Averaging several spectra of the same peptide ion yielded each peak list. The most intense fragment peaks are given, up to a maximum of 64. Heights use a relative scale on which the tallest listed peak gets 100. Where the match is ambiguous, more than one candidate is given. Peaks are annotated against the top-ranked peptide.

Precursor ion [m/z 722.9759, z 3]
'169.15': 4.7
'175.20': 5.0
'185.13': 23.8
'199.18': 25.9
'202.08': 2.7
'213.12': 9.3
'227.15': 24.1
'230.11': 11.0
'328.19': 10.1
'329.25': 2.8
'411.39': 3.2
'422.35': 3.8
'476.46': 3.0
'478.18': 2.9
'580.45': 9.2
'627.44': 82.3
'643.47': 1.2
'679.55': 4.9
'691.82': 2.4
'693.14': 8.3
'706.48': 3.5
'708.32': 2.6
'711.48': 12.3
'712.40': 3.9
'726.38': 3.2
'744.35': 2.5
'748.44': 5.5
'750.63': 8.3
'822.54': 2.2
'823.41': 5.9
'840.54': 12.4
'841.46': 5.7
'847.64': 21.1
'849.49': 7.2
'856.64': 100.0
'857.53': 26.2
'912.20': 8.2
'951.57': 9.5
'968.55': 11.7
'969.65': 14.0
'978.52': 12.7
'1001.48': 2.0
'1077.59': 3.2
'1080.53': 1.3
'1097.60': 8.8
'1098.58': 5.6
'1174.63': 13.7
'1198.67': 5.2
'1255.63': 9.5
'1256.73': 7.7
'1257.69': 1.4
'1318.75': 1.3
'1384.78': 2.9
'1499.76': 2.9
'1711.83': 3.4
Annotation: y3 +FKK (422.35); y5 +GT (580.45); y6 +M (711.48); y7 +E (840.54); y8 +Q (968.55); y9 +E (1097.60); y10 +T (1198.67); y11 +G (1255.63); y12 +E (1384.78); y12^2 (693.14); y13 +D (1499.76); y13^2 (750.63); y15 +PD (1711.83); y15^2 (856.64); y17^2 +PE (969.65); b2 +DN (230.11); y7-18 (822.54); y8-17 (951.57); y15-18^2 (847.64); b2-17 (213.12); b9-18^2 (476.46); a2 (202.08); y16-18^2 or b8 (912.20); y6+i (712.40); y7+i (841.46); y9+i (1098.58); y11+i (1256.73)
Proposed peptides:
- DNPEPDDEGTEQEMGTFKK 0.99
Elemental formula: C89H135N23O38S | Intensity explained: 51%

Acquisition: The sample was obtained from Zea mays. Precursors were fragmented using HCD. Fragments were measured at unit resolution, so match them within 0.5 m/z.